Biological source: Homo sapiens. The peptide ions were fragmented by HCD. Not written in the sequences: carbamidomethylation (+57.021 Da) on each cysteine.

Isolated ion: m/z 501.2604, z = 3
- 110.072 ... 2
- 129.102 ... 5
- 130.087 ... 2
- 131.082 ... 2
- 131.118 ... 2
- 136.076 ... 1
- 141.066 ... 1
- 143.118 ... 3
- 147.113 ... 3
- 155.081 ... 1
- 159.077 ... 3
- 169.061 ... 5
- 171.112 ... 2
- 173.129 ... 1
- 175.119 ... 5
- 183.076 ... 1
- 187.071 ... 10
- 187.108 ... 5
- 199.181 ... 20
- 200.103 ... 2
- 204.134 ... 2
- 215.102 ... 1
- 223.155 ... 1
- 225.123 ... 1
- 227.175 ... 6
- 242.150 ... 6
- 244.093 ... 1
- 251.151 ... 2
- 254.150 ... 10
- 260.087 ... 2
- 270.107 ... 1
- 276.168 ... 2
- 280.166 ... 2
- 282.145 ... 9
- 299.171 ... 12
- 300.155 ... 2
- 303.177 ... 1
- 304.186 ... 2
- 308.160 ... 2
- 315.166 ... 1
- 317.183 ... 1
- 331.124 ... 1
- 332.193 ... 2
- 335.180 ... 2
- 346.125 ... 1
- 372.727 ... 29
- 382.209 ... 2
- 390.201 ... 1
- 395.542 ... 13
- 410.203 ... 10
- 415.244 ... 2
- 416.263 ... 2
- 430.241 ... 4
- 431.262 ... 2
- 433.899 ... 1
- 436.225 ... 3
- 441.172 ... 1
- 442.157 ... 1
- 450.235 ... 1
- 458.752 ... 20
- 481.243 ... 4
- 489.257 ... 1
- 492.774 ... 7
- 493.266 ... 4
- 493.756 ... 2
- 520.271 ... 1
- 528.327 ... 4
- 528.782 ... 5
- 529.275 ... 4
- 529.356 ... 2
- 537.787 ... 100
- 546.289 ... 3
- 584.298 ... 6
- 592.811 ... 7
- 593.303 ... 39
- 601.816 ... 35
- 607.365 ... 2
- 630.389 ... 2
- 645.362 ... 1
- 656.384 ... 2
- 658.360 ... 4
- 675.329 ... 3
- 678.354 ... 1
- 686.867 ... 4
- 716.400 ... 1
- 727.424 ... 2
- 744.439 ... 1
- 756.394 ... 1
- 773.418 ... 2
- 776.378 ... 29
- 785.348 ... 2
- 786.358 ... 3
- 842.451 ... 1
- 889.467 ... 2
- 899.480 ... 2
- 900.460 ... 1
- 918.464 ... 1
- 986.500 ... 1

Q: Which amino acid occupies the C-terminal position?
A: Residue: threonine (T).

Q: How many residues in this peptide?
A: Residues: 14.

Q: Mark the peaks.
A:
y2	276.168
y6++	372.727
y7++	430.241
y8++	458.752
y10++	537.787
y11++	601.816
y12++	658.360
y13++	686.867
b2	187.071
b3	300.155
y3-NH3	415.244
y4-NH3	528.327
y5-NH3	656.384
y6-NH3	727.424
y7-NH3	842.451
y8-NH3++	450.235
y9-NH3	986.500
y9-H2O++	493.266
y9-NH3++	493.756
y10-H2O++	528.782
y10-NH3++	529.275
y11-H2O++	592.811
y11-NH3++	593.303
y13-NH3++	678.354
b2-H2O	169.061
b3-H2O	282.145
b4-H2O	410.203
b5-H2O	481.243
a2	159.077
int(GL-CO)	143.118
int(GL)	171.112
int(QA)	200.103
int(LQ)	242.150
int(GDA)	244.093
int(SGD)	260.087
int(GLQ)	299.171
int(ASGD)	331.124

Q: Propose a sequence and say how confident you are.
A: EGLQASGDAQLRRT
Estimated probability: 0.99

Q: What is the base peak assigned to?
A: m/z 537.787 is identified as y10++, representing the last 10 residues (ASGDAQLRRT), charge 2+.

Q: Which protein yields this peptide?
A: Dehydrodolichyl diphosphate synthase complex subunit DHDDS (DHDDS, Q86SQ9), residues 284 to 297.